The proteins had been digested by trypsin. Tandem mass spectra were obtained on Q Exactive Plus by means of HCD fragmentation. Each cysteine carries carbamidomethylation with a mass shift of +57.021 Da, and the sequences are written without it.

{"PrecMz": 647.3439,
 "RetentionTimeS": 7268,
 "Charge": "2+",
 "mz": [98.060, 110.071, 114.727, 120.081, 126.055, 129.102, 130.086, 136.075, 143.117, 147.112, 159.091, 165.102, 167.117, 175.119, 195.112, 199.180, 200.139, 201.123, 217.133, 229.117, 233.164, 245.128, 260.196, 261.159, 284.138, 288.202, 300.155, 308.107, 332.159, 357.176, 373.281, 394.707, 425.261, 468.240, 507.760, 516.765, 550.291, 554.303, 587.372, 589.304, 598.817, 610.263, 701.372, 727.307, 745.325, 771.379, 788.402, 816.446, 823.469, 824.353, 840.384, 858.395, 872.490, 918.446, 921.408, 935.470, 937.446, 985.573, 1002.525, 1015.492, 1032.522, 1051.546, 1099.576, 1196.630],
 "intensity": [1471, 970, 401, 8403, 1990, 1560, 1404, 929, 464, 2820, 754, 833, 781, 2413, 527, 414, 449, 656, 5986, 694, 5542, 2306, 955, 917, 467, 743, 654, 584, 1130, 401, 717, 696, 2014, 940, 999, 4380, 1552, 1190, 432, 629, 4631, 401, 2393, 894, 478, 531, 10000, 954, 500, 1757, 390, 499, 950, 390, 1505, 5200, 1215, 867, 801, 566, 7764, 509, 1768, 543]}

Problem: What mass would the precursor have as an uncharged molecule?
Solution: Taking the proton mass 1.00728 off the m/z and then multiplying by 2 gives 1292.673 Da.

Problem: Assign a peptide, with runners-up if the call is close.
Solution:
  PPPWNDVDILK: high

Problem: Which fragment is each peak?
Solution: 147.11 is y1, 260.20 is y2, 373.28 is y3, 587.37 is y5, 816.45 is y7, 1002.53 is y8, 1099.58 is y9, 550.29 is y9++, 1196.63 is y10, 598.82 is y10++, 195.11 is b2, 921.41 is b8, 129.10 is y1-H2O, 130.09 is y1-NH3, 167.12 is a2, 159.09 is imm W
Another precursor seems to contribute: FLPFSFEHIR/2 at m/z 646.84, with 175.12 is y1, 261.16 is b2, 288.20 is y2, 425.26 is y3, 554.30 is y4, 701.37 is y5, 788.40 is y6, 935.47 is y7, 1032.52 is y8